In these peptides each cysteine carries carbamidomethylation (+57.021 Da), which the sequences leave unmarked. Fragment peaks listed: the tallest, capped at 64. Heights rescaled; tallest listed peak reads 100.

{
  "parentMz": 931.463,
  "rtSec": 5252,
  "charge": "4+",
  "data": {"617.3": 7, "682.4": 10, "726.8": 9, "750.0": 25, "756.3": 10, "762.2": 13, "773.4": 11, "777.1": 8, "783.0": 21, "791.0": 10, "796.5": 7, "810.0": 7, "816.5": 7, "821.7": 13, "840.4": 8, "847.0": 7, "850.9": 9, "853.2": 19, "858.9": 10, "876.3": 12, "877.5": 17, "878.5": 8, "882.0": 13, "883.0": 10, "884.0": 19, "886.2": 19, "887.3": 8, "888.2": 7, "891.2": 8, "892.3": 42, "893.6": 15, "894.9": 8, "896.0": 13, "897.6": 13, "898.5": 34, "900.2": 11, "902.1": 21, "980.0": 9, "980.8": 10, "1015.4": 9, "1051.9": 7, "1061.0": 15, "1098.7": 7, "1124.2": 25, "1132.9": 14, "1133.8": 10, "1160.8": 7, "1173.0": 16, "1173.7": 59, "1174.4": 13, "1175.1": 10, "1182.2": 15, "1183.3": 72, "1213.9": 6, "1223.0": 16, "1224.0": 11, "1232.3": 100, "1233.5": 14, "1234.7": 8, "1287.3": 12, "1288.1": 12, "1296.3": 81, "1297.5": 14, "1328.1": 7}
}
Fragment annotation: -
Match: unknown
Precursor neutral mass: 3721.823 Da

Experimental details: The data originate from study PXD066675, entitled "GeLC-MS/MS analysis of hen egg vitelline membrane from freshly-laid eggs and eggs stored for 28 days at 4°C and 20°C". This sample is of Gallus gallus origin. The sample: strain: Lohmann Tradition laying hens; material: egg vitelline membrane; time: 28 days storage; treatment: storage at 4 °C. Digestion: trypsin. MS/MS acquired on LTQ Orbitrap Velos. Fragment m/z values are accurate only to about 0.5.